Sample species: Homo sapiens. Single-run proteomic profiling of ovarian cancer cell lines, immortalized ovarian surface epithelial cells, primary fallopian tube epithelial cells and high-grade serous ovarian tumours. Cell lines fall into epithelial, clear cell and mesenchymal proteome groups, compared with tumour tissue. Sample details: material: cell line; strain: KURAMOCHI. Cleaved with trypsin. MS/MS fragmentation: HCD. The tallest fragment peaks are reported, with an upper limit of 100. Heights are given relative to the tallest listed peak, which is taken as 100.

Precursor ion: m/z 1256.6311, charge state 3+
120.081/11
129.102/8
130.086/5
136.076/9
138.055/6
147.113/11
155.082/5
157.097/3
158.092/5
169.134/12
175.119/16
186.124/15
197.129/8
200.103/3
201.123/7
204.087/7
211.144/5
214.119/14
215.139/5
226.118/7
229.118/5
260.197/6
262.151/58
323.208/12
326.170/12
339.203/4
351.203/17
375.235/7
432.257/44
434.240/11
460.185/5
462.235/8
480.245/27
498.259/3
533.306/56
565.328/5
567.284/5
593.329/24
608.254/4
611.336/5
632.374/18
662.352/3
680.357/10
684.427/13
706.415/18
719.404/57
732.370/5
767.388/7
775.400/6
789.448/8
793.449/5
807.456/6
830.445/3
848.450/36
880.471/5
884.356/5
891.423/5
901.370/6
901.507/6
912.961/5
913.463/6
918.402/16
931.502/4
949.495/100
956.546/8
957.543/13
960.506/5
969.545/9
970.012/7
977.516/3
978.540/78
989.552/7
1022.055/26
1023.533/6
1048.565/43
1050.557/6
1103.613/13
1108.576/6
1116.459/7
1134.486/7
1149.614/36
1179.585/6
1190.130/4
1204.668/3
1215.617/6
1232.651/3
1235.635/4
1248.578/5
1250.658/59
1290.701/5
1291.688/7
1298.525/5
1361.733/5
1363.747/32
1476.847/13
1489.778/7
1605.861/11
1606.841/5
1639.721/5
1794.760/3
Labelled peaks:
| m/z | ion |
|---|---|
| 175.119 | y1 |
| 262.151 | y2 |
| 375.235 | y3 |
| 432.257 | y4 |
| 533.306 | y5 |
| 632.374 | y6 |
| 719.404 | y7 |
| 848.450 | y8 |
| 949.495 | y9 |
| 1048.565 | y10 |
| 1149.614 | y11 |
| 1250.658 | y12 |
| 1363.747 | y13 |
| 1605.861 | y15 |
| 901.507 | y17^2 |
| 978.540 | y19^2 |
| 1022.055 | y20^2 |
| 214.119 | b2 |
| 460.185 | b4 |
| 918.402 | b9 |
| 1134.486 | b11 |
| 158.092 | y1-NH3 |
| 351.203 | y7-H2O^2 |
| 830.445 | y8-H2O |
| 1232.651 | y12-H2O |
| 901.370 | b9-NH3 |
| 1116.459 | b11-H2O |
| 186.124 | a2 |
| 155.082 | internal-PG |
| 169.134 | internal-PV-CO |
| 197.129 | internal-PV |
| 201.123 | internal-LS |
| 215.139 | internal-LT |
| 229.118 | internal-LD |
| 326.170 | internal-PVE |
| 480.245 | internal-PGPVE |
| 593.329 | internal-PGPVEI |
| 136.076 | Y immonium |
Match: NVMDSSNGLSEYLDLSSPGPVEILTTVTESVTGISR
ID confidence: near certain
Mods: none | Formula: C160H263N41O61S | Explained intensity: 69% | Bonds covered: 21 of 35 | Measured neutral mass: 3766.871 Da | Residues the ladder does not order: N1-V2, M3-D4, S5-L9, S10-E11, Y12-S16, P18-G19, P20-V21, E22-I23